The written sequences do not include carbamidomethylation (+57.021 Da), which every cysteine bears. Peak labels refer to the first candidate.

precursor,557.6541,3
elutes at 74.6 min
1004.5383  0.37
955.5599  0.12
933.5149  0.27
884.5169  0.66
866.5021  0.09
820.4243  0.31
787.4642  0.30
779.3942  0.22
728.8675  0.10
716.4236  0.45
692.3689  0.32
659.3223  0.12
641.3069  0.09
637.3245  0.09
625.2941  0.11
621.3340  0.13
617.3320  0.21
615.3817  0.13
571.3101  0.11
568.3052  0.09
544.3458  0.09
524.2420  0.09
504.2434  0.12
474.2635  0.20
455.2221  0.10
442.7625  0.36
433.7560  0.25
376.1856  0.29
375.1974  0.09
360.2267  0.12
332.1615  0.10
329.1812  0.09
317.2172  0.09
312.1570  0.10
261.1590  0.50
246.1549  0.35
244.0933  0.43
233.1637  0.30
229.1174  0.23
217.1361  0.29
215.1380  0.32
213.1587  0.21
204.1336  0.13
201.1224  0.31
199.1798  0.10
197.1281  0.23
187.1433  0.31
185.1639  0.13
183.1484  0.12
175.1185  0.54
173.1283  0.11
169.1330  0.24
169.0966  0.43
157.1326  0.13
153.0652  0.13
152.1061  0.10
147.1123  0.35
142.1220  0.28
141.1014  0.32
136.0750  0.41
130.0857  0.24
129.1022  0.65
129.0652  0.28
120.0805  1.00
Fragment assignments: 147.1123 y1 +K, 204.1336 y2 +G, 317.2172 y3 +L, 544.3458 y5 +NI, 615.3817 y6 +A, 716.4236 y7 +T, 787.4642 y8 +A, 884.5169 y9 +P, 442.7625 y9^2, 955.5599 y10 +A, 129.0652 b2 +GA, 244.0933 b3 +D, 504.2434 b5 +LF, 617.3320 b6 +L, 129.1022 y1-18, 130.0857 y1-17, 866.5021 y9-18, 433.7560 y9-18^2, 360.2267 int(FLV), 376.1856 int(DLF), 455.2221 int(PATAN), 568.3052 int(PATANI), 120.0805 Imm-F
Candidate sequences:
* GADLFLVAPATANILGK (confidence 99%)
PTMs: none
Elemental formula: C77H127N19O22
Mass error: +0.1 ppm
Protein match: Coenzyme A biosynthesis bifunctional protein CoaBC (coaBC, Q2RK29)
Taxon: Moorella thermoacetica
Stretches of unproven order: G1-A2, L4-F5, N13-I14

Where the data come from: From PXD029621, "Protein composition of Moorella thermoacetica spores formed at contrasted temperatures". Derived from Moorella thermoacetica ATCC 39073. The sample: strain: ATCC 39073; material: spores; treatment: sporulation at 55 °C; medium: meat liver agar; extract: total spore protein extract. Peptides were generated by digestion with trypsin. MS2 spectra: HCD, acquired on Exactive Plus.